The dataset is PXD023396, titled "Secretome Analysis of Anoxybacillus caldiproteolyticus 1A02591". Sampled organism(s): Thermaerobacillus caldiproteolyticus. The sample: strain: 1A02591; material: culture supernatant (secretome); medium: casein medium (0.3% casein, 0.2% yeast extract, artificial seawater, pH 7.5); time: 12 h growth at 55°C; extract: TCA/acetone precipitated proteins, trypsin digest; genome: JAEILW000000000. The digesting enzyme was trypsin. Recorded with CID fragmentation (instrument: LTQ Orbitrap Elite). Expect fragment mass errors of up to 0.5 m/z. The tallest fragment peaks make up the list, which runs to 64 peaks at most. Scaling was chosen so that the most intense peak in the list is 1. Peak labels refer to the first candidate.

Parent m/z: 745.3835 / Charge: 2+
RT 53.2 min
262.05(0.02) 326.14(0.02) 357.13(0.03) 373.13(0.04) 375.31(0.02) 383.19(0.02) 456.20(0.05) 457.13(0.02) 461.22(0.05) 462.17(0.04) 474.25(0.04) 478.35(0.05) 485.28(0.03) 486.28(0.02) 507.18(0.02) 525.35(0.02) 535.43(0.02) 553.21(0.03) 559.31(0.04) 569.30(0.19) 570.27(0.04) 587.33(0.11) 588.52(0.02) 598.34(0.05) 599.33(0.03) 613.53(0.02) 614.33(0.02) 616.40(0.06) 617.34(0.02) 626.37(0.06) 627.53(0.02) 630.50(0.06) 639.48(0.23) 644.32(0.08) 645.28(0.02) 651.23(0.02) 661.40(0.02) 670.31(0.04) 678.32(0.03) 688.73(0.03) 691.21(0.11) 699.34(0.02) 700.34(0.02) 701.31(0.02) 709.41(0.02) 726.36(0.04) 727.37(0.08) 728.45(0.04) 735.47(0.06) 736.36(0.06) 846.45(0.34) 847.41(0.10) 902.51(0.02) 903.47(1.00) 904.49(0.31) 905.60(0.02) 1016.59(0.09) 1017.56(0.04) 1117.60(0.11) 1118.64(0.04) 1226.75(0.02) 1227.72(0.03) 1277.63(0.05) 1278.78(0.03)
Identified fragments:
y(3): 375.31
y(6): 678.32
y(8): 846.45
y(9): 903.47
y(10): 1016.59
y(11): 1117.60
y(12): 1277.63
y(12)^2: 639.48
b(3): 373.13
b(4): 474.25
b(5): 587.33
b(6): 644.32
y(6)-17: 661.40
b(4)-18: 456.20
b(5)-18: 569.30
b(6)-18: 626.37
a(6): 616.40
parent-18^2: 736.36
b(5)-18 iso1: 570.27
b(5) iso1: 588.52
b(6)-18 iso1: 627.53
b(6) iso1: 645.28
y(8) iso1: 847.41
y(9) iso1: 904.49
y(10) iso1: 1017.56
y(11) iso1: 1118.64
y(12) iso1: 1278.78
Assignment: IVC(cam)TIGPASESVEK (very strong, 99%)
Molecular formula: C63H108N16O23S
Monoisotopic mass: 1488.7494 Da
Protein match: Pyruvate kinase (HNR31_000541, A0A7W0BZ60)
Species: Thermaerobacillus caldiproteolyticus
Measured neutral mass: 1488.752 Da